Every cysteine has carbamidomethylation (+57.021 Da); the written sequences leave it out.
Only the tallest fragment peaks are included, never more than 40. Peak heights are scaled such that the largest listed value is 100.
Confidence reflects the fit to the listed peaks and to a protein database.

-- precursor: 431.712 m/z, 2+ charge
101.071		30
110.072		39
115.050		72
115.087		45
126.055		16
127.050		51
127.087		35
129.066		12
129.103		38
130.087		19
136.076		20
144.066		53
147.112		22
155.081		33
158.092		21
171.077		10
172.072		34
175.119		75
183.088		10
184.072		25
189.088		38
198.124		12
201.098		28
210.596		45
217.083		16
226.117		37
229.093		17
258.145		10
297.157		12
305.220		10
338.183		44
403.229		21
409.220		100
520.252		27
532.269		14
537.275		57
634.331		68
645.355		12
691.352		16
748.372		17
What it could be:
  GGGGPQAYR (0.99)
Molecular formula: C36H55N13O12 | Theoretical neutral mass: 861.4093 Da | Share of listed intensity explained: 60% | Backbone bonds with an ion: 7 of 8 | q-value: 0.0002 | From protein: Chaperone protein DnaJ (dnaJ, Q0K758) | Neutral mass: 861.409 Da
Ions assigned: y(3)+ at 409.220; y(1)+ at 175.119; b(2)+ at 115.050; y(5)+ at 634.331; y(4)+ at 537.275; y(2)+ at 338.183; int PQ at 226.117; int GP-CO at 127.087; b(3)+ at 172.072; int GP at 155.081; imm Q at 101.071; a(4)+ at 201.098; y(4)-NH3+ at 520.252; y(1)-NH3+ at 158.092; imm Y at 136.076; b(4)+ at 229.093; y(7)+ at 748.372; y(6)+ at 691.352; int PQ-CO at 198.124; int PQA at 297.157

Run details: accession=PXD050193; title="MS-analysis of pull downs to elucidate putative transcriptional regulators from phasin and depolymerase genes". The sample is from Cupriavidus necator H16. Conditions of this sample: strain: Re2058/pCB113 (derived from H16); material: promoter pull-down eluate from crude protein extract; medium: mineral salts medium with canola oil and urea; treatment: promoter DNA pull-down. The protein sample was treated with trypsin for digestion. Which instrument? Q Exactive HF. Fragment m/z values are singly charged equivalents where a charge could be assigned, and as recorded otherwise.